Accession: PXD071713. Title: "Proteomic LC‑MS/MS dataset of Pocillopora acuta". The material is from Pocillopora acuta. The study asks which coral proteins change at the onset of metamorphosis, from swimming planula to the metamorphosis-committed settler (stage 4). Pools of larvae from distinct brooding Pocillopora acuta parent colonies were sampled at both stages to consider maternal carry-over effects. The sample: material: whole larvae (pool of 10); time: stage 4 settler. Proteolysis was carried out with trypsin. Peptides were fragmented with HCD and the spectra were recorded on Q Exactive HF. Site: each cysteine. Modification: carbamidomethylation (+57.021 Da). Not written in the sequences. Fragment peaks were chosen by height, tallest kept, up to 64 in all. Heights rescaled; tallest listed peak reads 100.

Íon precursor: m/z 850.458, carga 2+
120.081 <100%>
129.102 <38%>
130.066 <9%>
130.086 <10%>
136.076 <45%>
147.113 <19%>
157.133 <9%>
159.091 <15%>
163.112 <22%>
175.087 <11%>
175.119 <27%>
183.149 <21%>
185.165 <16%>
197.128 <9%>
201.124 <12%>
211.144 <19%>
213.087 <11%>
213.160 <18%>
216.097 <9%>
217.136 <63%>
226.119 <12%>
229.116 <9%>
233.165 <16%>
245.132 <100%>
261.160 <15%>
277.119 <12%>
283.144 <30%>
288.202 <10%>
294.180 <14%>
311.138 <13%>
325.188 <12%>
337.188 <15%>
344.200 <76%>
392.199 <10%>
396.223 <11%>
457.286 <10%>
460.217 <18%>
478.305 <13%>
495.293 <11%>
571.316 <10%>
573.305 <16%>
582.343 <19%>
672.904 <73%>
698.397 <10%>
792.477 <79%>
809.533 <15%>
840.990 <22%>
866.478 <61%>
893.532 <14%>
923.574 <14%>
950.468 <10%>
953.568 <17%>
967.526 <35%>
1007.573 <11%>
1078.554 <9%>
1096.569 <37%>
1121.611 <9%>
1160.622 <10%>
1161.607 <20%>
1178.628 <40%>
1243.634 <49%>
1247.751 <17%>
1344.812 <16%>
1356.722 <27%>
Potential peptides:
1. MLVLFETPAGYAIFK, probability 0.99
Formula: C83H126N16O20S; Calculated mass: 1698.9055 Da; Share of listed intensity explained: 54%; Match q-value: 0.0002; Residues whose order the peaks leave open: M1-L2, P8-Y11, A12-I13
Fragment assignments:
120.081 immonium F
129.102 y1-H2O
130.086 y1-NH3
136.076 immonium Y
147.113 y1
185.165 int(LV-CO)
213.160 int(LV)
217.136 a2
226.119 int(PAG)
233.165 int(LF-CO)
245.132 b2
261.160 int(LF)
277.119 int(FE)
294.180 y2
344.200 b3
457.286 b4
460.217 int(PAGYA)
478.305 y4
573.305 int(PAGYAI)
866.478 y8
967.526 y9
1078.554 y10-H2O
1096.569 y10
1243.634 y11
1356.722 y12